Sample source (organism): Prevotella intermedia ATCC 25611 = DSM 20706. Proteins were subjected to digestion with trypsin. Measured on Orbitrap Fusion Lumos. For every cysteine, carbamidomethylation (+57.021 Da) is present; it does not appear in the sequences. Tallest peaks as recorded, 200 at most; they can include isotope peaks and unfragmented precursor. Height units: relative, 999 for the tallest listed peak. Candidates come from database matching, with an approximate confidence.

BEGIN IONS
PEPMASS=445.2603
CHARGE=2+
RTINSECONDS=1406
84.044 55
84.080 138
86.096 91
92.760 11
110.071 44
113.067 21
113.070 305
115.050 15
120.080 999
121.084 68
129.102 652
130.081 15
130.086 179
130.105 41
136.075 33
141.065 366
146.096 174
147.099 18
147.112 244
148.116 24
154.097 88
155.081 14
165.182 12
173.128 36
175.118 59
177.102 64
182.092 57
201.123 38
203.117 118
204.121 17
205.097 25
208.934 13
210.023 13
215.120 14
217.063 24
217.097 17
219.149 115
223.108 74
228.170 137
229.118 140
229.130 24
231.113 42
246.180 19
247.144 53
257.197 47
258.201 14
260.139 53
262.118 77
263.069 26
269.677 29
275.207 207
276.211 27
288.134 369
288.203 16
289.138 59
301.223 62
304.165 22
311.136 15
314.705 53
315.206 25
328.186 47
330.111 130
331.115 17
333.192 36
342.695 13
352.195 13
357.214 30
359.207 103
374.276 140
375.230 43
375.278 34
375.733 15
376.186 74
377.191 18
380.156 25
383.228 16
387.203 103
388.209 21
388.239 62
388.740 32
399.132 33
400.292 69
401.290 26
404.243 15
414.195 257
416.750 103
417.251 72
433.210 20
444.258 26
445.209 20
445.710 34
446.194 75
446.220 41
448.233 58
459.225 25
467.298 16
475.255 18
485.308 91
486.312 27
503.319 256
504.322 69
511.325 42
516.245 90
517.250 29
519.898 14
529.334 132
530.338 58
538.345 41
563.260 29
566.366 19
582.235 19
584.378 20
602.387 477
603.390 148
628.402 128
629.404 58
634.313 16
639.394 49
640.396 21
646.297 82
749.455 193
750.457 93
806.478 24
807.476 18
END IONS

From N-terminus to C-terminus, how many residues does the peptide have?
The peptide has 8 residues.

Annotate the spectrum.
y1 at 147.112, y2 at 275.207, y3 at 374.276, y4 at 503.319, y5 at 602.387, y6 at 749.455, y6++ at 375.230, y7 at 806.478, b1 at 84.044, b2 at 141.065, b3 at 288.134, b4 at 387.203, b5 at 516.245, y1-H2O at 129.102, y1-NH3 at 130.086, y2-H2O at 257.197, y4-H2O at 485.308, y5-H2O at 584.378, a2 at 113.070, a3 at 260.139, a4 at 359.207, int. GF-CO at 177.102, int. VE-CO at 201.123, int. GF at 205.097, int. FV-CO at 219.149, int. VK at 228.170, int. VE at 229.118, int. FV at 247.144, int. GFV at 304.165, int. VEV at 328.186, int. EVK at 357.214, int. FVE at 376.186, int. GFVE at 433.210, int. FVEV at 475.255, imm. K-NH3 at 84.080, imm. F at 120.080, imm. F iso1 at 121.084, y1-H2O iso1 at 130.105, y1 iso1 at 148.116, y2-H2O iso1 at 258.201, y2 iso1 at 276.211, b3 iso1 at 289.138, y3 iso1 at 375.278, y6++ iso1 at 375.733, int. FVE iso1 at 377.191, b4 iso1 at 388.209, y4-H2O iso1 at 486.312, y4 iso1 at 504.322, b5 iso1 at 517.250, y5 iso1 at 603.390, y6 iso1 at 750.457, y7 iso1 at 807.476

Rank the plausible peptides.
(+26)-GGFVEVKK
Certainty: 90%
Close rivals: none

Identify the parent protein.
ATP synthase F1 complex delta/epsilon subunit N-terminal domain-containing protein (CTI18_06890, A0A2G8IC20), residues 63 to 70; the same sequence is also encoded elsewhere (other genes: 5).

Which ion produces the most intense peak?
m/z 120.080 = imm. F; the immonium ion of phenylalanine.

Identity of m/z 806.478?
That peak, m/z 806.478, is y7: the last 7 residues (GFVEVKK), charge 1+.